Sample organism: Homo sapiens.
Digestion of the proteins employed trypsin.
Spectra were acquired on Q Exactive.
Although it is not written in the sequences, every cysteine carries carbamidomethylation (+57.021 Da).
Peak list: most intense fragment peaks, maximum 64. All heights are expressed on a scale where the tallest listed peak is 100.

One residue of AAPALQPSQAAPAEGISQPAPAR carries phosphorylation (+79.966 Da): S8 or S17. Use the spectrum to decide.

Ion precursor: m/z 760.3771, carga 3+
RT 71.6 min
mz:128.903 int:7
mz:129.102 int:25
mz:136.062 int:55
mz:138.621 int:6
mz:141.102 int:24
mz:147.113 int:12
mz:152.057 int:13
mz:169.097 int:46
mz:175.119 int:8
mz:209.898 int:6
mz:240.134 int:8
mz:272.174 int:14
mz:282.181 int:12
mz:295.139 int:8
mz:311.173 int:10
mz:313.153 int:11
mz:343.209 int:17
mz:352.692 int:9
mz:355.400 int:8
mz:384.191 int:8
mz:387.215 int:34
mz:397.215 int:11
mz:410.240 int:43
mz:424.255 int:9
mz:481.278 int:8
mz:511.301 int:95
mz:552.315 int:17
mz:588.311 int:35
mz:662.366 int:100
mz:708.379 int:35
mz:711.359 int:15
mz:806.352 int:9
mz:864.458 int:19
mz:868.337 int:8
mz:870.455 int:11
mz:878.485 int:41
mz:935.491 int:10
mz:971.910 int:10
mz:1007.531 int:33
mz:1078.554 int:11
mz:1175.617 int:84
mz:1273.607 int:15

S17 accounts for b9 at 864.458, b10 at 935.491 and y12 at 1273.607, which S8 cannot do. The site is S17: AAPALQPSQAAPAEGIS[Phospho]QPAPAR.

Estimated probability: 99%
Peaks accounted for: 141.102 AP-CO internal, 169.097 AP internal, 175.119 y1, 240.134 b3, 282.181 PAL internal, 295.139 QPS-H2O internal, 311.173 b4, 313.153 QPS internal, 343.209 y3, 384.191 PSQA internal, 397.215 y4-NH3, 410.240 PALQ internal, 424.255 b5, 511.301 y5, 552.315 b6, 588.311 y12-H3PO4++, 708.379 y7-H3PO4, 806.352 y7, 864.458 b9, 878.485 y9-H3PO4, 935.491 b10, 1007.531 y10-H3PO4, 1078.554 y11-H3PO4, 1175.617 y12-H3PO4, 1273.607 y12